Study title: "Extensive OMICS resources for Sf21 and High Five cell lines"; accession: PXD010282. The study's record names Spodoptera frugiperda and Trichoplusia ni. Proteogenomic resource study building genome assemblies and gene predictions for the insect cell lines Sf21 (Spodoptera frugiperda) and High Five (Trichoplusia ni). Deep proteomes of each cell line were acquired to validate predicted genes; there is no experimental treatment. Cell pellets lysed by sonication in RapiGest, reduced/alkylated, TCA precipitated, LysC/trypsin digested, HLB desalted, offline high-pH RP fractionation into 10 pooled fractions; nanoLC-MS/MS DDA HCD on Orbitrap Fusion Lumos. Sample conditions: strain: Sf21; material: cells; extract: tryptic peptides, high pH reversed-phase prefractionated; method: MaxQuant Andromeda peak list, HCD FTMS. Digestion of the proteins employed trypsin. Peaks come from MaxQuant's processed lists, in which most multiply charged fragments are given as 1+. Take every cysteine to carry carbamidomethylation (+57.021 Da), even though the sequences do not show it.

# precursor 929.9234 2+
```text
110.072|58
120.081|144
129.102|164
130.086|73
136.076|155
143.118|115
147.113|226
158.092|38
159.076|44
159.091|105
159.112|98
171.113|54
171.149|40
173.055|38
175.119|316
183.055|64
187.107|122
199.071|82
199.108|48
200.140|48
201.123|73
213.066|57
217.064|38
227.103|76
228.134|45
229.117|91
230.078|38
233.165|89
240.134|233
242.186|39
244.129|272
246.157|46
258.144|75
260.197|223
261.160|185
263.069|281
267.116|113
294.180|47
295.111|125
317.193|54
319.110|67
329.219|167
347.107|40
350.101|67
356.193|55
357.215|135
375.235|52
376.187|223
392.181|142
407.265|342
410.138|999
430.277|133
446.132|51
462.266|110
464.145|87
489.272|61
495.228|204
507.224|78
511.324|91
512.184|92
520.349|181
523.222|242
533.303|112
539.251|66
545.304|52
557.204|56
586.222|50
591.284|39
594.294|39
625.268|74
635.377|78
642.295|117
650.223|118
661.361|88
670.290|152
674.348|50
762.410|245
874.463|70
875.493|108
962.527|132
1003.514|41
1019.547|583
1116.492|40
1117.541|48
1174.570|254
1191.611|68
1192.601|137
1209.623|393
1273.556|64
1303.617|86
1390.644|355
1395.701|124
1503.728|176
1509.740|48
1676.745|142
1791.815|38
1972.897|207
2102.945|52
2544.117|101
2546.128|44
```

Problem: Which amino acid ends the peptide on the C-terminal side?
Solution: Arginine, written R.

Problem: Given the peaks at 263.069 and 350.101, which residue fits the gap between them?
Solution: That is a gap of 87.032, so it matches serine (S) (residue mass 87.032).

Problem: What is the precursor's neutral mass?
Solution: 1857.832 Da, found by subtracting 1.00728 from the m/z and multiplying the difference by 2.

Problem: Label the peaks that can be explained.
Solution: 175.12 = y1 +R, 375.24 = y3 +TV, 462.27 = y4 +S, 533.30 = y5 +A, 661.36 = y6 +Q, 762.41 = y7 +T, 875.49 = y8 +I, 962.53 = y9 +S, 1019.55 = y10 +G, 1209.62 = y11 +W[Trp->Kynurenin], 1395.70 = y12 +W, 1509.74 = y13 +N, 263.07 = b2 +M[Oxidation]D, 350.10 = b3 +S, 464.15 = b4 +N, 650.22 = b5 +W, 158.09 = y1-NH3, 1191.61 = y11-H2O, 1192.60 = y11-NH3, 199.07 = b2-CH4SO, 446.13 = b4-H2O, 586.22 = b5-CH4SO, 240.13 = GSI-H2O internal, 258.14 = GSI internal, 159.09 = Imm-W

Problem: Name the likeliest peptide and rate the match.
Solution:
#1 M[Oxidation]DSNWW[Trp->Kynurenin]GSITQASTVR (0.90)

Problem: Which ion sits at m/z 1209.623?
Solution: m/z 1209.623, ion y11, the last 11 residues (WGSITQASTVR), charge 1+.

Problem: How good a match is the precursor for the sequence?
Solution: The calculated m/z equals 929.9231; accordingly, the error equals +0.4 ppm.

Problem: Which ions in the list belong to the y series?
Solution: y1, y3, y4, y5, y6, y7, y8, y9, y10, y11, y12 and y13.

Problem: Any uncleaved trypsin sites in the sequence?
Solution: Zero.